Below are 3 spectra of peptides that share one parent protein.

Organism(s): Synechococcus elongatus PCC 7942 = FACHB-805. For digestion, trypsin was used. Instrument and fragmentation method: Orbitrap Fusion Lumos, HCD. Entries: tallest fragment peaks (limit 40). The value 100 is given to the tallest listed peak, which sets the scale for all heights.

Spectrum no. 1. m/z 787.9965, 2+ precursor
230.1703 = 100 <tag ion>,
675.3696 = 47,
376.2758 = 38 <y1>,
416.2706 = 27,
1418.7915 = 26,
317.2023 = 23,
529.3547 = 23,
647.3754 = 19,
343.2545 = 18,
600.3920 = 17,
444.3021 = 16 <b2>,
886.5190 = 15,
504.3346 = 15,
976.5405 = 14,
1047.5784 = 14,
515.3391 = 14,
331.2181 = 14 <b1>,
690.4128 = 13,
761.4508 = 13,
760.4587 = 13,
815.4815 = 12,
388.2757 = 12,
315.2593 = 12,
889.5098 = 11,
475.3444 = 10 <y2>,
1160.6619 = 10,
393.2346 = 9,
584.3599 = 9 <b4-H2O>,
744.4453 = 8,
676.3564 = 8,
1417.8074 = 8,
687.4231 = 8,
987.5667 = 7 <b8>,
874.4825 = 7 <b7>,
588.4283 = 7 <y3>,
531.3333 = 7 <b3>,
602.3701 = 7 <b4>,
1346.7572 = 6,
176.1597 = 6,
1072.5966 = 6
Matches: {"(tmt)-TISANSALIVK(tmt)": "confident, 99%"}

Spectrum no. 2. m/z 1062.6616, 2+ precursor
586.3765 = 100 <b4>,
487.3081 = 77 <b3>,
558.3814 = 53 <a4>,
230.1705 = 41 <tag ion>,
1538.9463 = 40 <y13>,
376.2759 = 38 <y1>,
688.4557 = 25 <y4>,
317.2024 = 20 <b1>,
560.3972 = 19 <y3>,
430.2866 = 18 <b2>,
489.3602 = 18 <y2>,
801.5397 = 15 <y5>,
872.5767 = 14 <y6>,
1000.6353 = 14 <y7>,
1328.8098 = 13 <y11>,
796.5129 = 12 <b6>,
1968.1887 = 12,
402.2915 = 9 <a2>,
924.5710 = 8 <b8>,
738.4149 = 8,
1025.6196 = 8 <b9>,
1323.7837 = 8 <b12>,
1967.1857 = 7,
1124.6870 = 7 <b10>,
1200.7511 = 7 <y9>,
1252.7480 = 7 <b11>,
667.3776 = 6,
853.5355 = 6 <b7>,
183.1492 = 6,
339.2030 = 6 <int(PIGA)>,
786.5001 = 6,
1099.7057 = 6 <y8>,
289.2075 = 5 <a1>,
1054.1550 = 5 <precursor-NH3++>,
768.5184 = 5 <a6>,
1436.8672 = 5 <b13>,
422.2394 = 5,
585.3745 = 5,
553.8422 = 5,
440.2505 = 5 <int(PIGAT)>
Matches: {"(tmt)-SLGVPIGATVQAIQAIK(tmt)": "confident, 99%"}

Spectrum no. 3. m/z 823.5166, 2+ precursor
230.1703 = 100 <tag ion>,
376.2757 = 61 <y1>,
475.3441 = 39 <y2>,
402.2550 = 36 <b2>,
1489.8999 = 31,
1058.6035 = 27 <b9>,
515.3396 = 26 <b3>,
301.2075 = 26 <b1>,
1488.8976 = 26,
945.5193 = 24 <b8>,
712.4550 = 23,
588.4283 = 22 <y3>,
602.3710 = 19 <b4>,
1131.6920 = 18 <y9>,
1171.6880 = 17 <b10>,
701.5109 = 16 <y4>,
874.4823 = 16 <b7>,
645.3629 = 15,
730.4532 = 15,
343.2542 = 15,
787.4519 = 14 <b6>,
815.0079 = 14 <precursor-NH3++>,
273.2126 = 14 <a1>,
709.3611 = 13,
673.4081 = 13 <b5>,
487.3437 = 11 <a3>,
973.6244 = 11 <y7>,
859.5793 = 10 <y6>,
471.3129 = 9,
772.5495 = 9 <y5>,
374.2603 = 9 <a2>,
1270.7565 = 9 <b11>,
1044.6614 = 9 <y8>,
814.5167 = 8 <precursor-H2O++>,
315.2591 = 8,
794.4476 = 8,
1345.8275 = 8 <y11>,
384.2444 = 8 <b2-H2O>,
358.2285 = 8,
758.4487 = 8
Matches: {"(tmt)-ATISANSALIVK(tmt)": "confident, 99%"}

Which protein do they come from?
Allophycocyanin beta chain (apcB, P06113, Synechococcus sp.).

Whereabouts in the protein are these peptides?
ATISANSALIVK (42-53), TISANSALIVK (43-53), SLGVPIGATVQAIQAIK (118-134).

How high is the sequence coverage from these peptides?
29 of 161 amino acid residues (18%).